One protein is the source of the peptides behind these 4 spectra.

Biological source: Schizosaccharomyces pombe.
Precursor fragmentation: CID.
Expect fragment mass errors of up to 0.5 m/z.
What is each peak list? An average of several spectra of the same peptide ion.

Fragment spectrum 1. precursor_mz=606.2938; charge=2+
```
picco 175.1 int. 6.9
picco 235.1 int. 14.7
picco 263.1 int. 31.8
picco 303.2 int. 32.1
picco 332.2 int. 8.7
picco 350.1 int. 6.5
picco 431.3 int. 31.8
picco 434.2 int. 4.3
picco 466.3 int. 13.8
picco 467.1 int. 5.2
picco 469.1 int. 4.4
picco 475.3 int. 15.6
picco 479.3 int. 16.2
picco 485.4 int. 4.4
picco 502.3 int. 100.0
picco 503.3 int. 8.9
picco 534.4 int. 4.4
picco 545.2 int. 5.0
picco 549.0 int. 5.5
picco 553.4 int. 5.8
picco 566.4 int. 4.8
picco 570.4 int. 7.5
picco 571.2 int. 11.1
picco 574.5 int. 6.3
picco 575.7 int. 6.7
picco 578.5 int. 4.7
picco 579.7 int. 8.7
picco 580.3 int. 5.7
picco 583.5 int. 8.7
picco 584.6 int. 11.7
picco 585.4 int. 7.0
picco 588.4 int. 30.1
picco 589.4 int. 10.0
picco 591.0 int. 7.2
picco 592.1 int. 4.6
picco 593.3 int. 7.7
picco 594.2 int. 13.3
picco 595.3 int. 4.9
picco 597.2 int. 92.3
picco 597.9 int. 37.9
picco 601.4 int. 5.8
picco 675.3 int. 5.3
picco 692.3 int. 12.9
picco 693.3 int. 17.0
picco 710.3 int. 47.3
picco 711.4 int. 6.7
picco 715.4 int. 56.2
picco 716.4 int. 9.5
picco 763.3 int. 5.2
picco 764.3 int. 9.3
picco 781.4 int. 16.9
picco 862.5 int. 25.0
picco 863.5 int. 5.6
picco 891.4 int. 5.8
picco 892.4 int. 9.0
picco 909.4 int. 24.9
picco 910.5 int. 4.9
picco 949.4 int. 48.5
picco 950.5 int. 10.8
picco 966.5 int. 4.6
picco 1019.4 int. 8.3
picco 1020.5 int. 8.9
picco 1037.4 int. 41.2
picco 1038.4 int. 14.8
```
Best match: DFSFNVAQGAR
Assignment confidence: 0.99
Also possible: none in contention
Marked peaks:
```
picco 175.1 int. 6.9 = y1
picco 235.1 int. 14.7 = a2
picco 263.1 int. 31.8 = b2
picco 303.2 int. 32.1 = y3
picco 332.2 int. 8.7 = b3-H2O
picco 350.1 int. 6.5 = b3
picco 431.3 int. 31.8 = y4
picco 434.2 int. 4.3 = unassigned
picco 466.3 int. 13.8 = y9-H2O++
picco 467.1 int. 5.2 = unassigned
picco 469.1 int. 4.4 = unassigned
picco 475.3 int. 15.6 = y9++
picco 479.3 int. 16.2 = b4-H2O
picco 485.4 int. 4.4 = unassigned
picco 502.3 int. 100.0 = y5
picco 503.3 int. 8.9 = y5 M+1
picco 534.4 int. 4.4 = unassigned
picco 545.2 int. 5.0 = unassigned
picco 549.0 int. 5.5 = y10++
picco 553.4 int. 5.8 = unassigned
picco 566.4 int. 4.8 = unassigned
picco 570.4 int. 7.5 = unassigned
picco 571.2 int. 11.1 = unassigned
picco 574.5 int. 6.3 = unassigned
picco 575.7 int. 6.7 = unassigned
picco 578.5 int. 4.7 = unassigned
picco 579.7 int. 8.7 = unassigned
picco 580.3 int. 5.7 = unassigned
picco 583.5 int. 8.7 = unassigned
picco 584.6 int. 11.7 = unassigned
picco 585.4 int. 7.0 = unassigned
picco 588.4 int. 30.1 = unassigned
picco 589.4 int. 10.0 = unassigned
picco 591.0 int. 7.2 = unassigned
picco 592.1 int. 4.6 = unassigned
picco 593.3 int. 7.7 = b5-H2O
picco 594.2 int. 13.3 = b5-NH3
picco 595.3 int. 4.9 = b5-NH3 M+1
picco 597.2 int. 92.3 = p-H2O++
picco 597.9 int. 37.9 = unassigned
picco 601.4 int. 5.8 = y6
picco 675.3 int. 5.3 = unassigned
picco 692.3 int. 12.9 = b6-H2O
picco 693.3 int. 17.0 = b6-NH3
picco 710.3 int. 47.3 = b6
picco 711.4 int. 6.7 = b6 M+1
picco 715.4 int. 56.2 = y7
picco 716.4 int. 9.5 = y7 M+1
picco 763.3 int. 5.2 = b7-H2O
picco 764.3 int. 9.3 = b7-NH3
picco 781.4 int. 16.9 = b7
picco 862.5 int. 25.0 = y8
picco 863.5 int. 5.6 = y8 M+1
picco 891.4 int. 5.8 = b8-H2O
picco 892.4 int. 9.0 = b8-NH3
picco 909.4 int. 24.9 = b8
picco 910.5 int. 4.9 = b8 M+1
picco 949.4 int. 48.5 = y9
picco 950.5 int. 10.8 = y9 M+1
picco 966.5 int. 4.6 = b9
picco 1019.4 int. 8.3 = b10-H2O
picco 1020.5 int. 8.9 = b10-NH3
picco 1037.4 int. 41.2 = b10
picco 1038.4 int. 14.8 = b10 M+1
```

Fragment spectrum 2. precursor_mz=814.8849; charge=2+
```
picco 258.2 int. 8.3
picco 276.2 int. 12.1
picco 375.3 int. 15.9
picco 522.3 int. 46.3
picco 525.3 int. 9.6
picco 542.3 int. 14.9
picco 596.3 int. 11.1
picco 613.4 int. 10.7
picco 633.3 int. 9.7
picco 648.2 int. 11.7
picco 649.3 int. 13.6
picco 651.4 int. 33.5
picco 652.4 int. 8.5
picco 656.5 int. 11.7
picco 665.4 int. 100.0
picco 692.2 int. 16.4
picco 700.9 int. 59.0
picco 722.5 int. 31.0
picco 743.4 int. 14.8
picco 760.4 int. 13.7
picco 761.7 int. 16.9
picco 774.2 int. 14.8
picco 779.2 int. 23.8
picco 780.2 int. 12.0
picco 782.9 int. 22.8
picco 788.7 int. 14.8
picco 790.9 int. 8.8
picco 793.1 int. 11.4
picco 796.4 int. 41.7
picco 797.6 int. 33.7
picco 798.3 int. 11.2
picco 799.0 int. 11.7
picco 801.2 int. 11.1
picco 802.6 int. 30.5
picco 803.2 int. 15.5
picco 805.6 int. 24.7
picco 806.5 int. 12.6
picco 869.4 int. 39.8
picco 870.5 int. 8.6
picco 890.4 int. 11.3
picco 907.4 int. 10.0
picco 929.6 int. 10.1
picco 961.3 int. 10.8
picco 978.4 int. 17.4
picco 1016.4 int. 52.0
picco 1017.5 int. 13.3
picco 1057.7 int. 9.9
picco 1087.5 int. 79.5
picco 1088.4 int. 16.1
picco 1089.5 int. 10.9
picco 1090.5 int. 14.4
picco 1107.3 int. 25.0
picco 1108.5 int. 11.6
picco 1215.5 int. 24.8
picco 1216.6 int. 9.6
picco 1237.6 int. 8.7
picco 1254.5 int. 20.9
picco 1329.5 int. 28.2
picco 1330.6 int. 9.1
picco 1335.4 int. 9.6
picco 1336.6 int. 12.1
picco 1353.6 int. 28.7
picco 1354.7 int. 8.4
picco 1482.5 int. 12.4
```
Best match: DLANQAM[Oxidation]FAEFVEK
Assignment confidence: 0.99
Also possible: none in contention
Marked peaks:
```
picco 258.2 int. 8.3 = unassigned
picco 276.2 int. 12.1 = y2
picco 375.3 int. 15.9 = y3
picco 522.3 int. 46.3 = y4
picco 525.3 int. 9.6 = unassigned
picco 542.3 int. 14.9 = b5
picco 596.3 int. 11.1 = b6-NH3
picco 613.4 int. 10.7 = b6
picco 633.3 int. 9.7 = y5-H2O
picco 648.2 int. 11.7 = unassigned
picco 649.3 int. 13.6 = unassigned
picco 651.4 int. 33.5 = y5
picco 652.4 int. 8.5 = y5 M+1
picco 656.5 int. 11.7 = unassigned
picco 665.4 int. 100.0 = y11++
picco 692.2 int. 16.4 = unassigned
picco 700.9 int. 59.0 = y12++
picco 722.5 int. 31.0 = y6
picco 743.4 int. 14.8 = unassigned
picco 760.4 int. 13.7 = b7
picco 761.7 int. 16.9 = unassigned
picco 774.2 int. 14.8 = unassigned
picco 779.2 int. 23.8 = unassigned
picco 780.2 int. 12.0 = unassigned
picco 782.9 int. 22.8 = unassigned
picco 788.7 int. 14.8 = unassigned
picco 790.9 int. 8.8 = unassigned
picco 793.1 int. 11.4 = unassigned
picco 796.4 int. 41.7 = unassigned
picco 797.6 int. 33.7 = unassigned
picco 798.3 int. 11.2 = unassigned
picco 799.0 int. 11.7 = unassigned
picco 801.2 int. 11.1 = unassigned
picco 802.6 int. 30.5 = unassigned
picco 803.2 int. 15.5 = unassigned
picco 805.6 int. 24.7 = unassigned
picco 806.5 int. 12.6 = unassigned
picco 869.4 int. 39.8 = y7
picco 870.5 int. 8.6 = y7 M+1
picco 890.4 int. 11.3 = b8-NH3
picco 907.4 int. 10.0 = b8
picco 929.6 int. 10.1 = unassigned
picco 961.3 int. 10.8 = b9-NH3
picco 978.4 int. 17.4 = b9
picco 1016.4 int. 52.0 = y8
picco 1017.5 int. 13.3 = y8 M+1
picco 1057.7 int. 9.9 = unassigned
picco 1087.5 int. 79.5 = y9
picco 1088.4 int. 16.1 = y9 M+1
picco 1089.5 int. 10.9 = unassigned
picco 1090.5 int. 14.4 = b10-NH3
picco 1107.3 int. 25.0 = b10
picco 1108.5 int. 11.6 = b10 M+1
picco 1215.5 int. 24.8 = y10
picco 1216.6 int. 9.6 = y10 M+1
picco 1237.6 int. 8.7 = unassigned
picco 1254.5 int. 20.9 = b11
picco 1329.5 int. 28.2 = y11
picco 1330.6 int. 9.1 = y11 M+1
picco 1335.4 int. 9.6 = unassigned
picco 1336.6 int. 12.1 = b12-NH3
picco 1353.6 int. 28.7 = b12
picco 1354.7 int. 8.4 = b12 M+1
picco 1482.5 int. 12.4 = b13
```

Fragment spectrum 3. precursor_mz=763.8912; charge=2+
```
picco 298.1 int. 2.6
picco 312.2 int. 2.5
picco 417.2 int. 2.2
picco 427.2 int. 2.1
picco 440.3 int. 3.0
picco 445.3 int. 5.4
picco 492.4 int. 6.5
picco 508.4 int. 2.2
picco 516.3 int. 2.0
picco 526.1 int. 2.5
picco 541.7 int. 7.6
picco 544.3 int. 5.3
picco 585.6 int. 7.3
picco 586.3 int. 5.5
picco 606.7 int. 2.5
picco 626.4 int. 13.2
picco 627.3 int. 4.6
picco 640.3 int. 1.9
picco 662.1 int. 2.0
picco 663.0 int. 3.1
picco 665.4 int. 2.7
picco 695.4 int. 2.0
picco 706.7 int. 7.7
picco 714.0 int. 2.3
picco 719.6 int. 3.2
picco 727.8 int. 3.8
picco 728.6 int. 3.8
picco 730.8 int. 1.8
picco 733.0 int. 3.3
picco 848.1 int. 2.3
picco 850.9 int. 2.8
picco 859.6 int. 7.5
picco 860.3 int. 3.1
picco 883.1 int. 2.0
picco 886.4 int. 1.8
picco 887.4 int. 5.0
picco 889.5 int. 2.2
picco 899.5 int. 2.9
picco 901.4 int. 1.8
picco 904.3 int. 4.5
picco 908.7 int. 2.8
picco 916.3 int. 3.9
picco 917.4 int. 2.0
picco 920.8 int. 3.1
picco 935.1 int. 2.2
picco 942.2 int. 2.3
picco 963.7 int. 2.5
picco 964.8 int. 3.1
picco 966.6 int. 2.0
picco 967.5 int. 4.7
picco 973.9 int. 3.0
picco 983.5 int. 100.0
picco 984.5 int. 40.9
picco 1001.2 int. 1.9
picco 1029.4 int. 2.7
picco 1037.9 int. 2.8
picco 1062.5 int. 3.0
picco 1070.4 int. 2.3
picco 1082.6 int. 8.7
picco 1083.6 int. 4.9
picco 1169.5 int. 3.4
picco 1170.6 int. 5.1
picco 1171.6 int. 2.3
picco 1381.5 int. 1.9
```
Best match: DSLEVPFIWQHR
Assignment confidence: 0.99
Also possible: none in contention
Marked peaks:
```
picco 298.1 int. 2.6 = b3-H2O
picco 312.2 int. 2.5 = y2
picco 417.2 int. 2.2 = a4
picco 427.2 int. 2.1 = b4-H2O
picco 440.3 int. 3.0 = y3
picco 445.3 int. 5.4 = b4
picco 492.4 int. 6.5 = y7++
picco 508.4 int. 2.2 = unassigned
picco 516.3 int. 2.0 = a5
picco 526.1 int. 2.5 = unassigned
picco 541.7 int. 7.6 = unassigned
picco 544.3 int. 5.3 = b5
picco 585.6 int. 7.3 = unassigned
picco 586.3 int. 5.5 = unassigned
picco 606.7 int. 2.5 = unassigned
picco 626.4 int. 13.2 = y4
picco 627.3 int. 4.6 = y4 M+1
picco 640.3 int. 1.9 = unassigned
picco 662.1 int. 2.0 = unassigned
picco 663.0 int. 3.1 = y10++
picco 665.4 int. 2.7 = unassigned
picco 695.4 int. 2.0 = unassigned
picco 706.7 int. 7.7 = unassigned
picco 714.0 int. 2.3 = unassigned
picco 719.6 int. 3.2 = unassigned
picco 727.8 int. 3.8 = unassigned
picco 728.6 int. 3.8 = unassigned
picco 730.8 int. 1.8 = unassigned
picco 733.0 int. 3.3 = unassigned
picco 848.1 int. 2.3 = unassigned
picco 850.9 int. 2.8 = unassigned
picco 859.6 int. 7.5 = unassigned
picco 860.3 int. 3.1 = unassigned
picco 883.1 int. 2.0 = unassigned
picco 886.4 int. 1.8 = unassigned
picco 887.4 int. 5.0 = unassigned
picco 889.5 int. 2.2 = unassigned
picco 899.5 int. 2.9 = unassigned
picco 901.4 int. 1.8 = b8
picco 904.3 int. 4.5 = unassigned
picco 908.7 int. 2.8 = unassigned
picco 916.3 int. 3.9 = unassigned
picco 917.4 int. 2.0 = unassigned
picco 920.8 int. 3.1 = unassigned
picco 935.1 int. 2.2 = unassigned
picco 942.2 int. 2.3 = unassigned
picco 963.7 int. 2.5 = unassigned
picco 964.8 int. 3.1 = unassigned
picco 966.6 int. 2.0 = y7-NH3
picco 967.5 int. 4.7 = unassigned
picco 973.9 int. 3.0 = unassigned
picco 983.5 int. 100.0 = y7
picco 984.5 int. 40.9 = y7 M+1
picco 1001.2 int. 1.9 = unassigned
picco 1029.4 int. 2.7 = unassigned
picco 1037.9 int. 2.8 = unassigned
picco 1062.5 int. 3.0 = unassigned
picco 1070.4 int. 2.3 = unassigned
picco 1082.6 int. 8.7 = y8
picco 1083.6 int. 4.9 = y8 M+1
picco 1169.5 int. 3.4 = unassigned
picco 1170.6 int. 5.1 = unassigned
picco 1171.6 int. 2.3 = unassigned
picco 1381.5 int. 1.9 = unassigned
```

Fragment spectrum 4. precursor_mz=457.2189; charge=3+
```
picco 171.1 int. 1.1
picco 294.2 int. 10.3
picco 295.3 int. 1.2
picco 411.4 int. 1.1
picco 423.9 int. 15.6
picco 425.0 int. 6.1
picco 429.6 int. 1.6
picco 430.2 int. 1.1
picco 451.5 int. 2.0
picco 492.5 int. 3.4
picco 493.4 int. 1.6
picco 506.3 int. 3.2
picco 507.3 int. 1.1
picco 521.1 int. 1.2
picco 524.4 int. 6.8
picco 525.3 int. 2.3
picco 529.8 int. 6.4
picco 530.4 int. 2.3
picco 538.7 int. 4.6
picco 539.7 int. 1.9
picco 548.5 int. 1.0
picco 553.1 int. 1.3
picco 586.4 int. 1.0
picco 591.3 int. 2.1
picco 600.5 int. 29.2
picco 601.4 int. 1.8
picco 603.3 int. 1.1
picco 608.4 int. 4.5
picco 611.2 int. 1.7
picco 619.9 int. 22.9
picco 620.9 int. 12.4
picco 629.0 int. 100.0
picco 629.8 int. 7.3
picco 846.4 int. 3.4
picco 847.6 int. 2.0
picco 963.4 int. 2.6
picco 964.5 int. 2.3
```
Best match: IGSEHPYYEFK
Assignment confidence: 0.99
Also possible: none in contention
Marked peaks:
```
picco 171.1 int. 1.1 = unassigned
picco 294.2 int. 10.3 = y2
picco 295.3 int. 1.2 = unassigned
picco 411.4 int. 1.1 = unassigned
picco 423.9 int. 15.6 = y6++
picco 425.0 int. 6.1 = unassigned
picco 429.6 int. 1.6 = unassigned
picco 430.2 int. 1.1 = unassigned
picco 451.5 int. 2.0 = unassigned
picco 492.5 int. 3.4 = y7++
picco 493.4 int. 1.6 = unassigned
picco 506.3 int. 3.2 = b5-H2O
picco 507.3 int. 1.1 = b5-H2O M+1
picco 521.1 int. 1.2 = unassigned
picco 524.4 int. 6.8 = b5
picco 525.3 int. 2.3 = b5 M+1
picco 529.8 int. 6.4 = b9-H2O++
picco 530.4 int. 2.3 = unassigned
picco 538.7 int. 4.6 = b9++
picco 539.7 int. 1.9 = unassigned
picco 548.5 int. 1.0 = unassigned
picco 553.1 int. 1.3 = unassigned
picco 586.4 int. 1.0 = unassigned
picco 591.3 int. 2.1 = y9-H2O++
picco 600.5 int. 29.2 = y9++
picco 601.4 int. 1.8 = unassigned
picco 603.3 int. 1.1 = unassigned
picco 608.4 int. 4.5 = unassigned
picco 611.2 int. 1.7 = unassigned
picco 619.9 int. 22.9 = y10-H2O++
picco 620.9 int. 12.4 = unassigned
picco 629.0 int. 100.0 = y10++
picco 629.8 int. 7.3 = unassigned
picco 846.4 int. 3.4 = y6
picco 847.6 int. 2.0 = y6 M+1
picco 963.4 int. 2.6 = unassigned
picco 964.5 int. 2.3 = unassigned
```

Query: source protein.
Transcription elongation factor spt6 (spt6, Q09915).

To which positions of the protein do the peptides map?
DSLEVPFIWQHR (329-340), DFSFNVAQGAR (468-478), IGSEHPYYEFK (551-561), DLANQAMFAEFVEK (725-738).

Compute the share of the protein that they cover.
covered=48; length=1365 residues; coverage=4%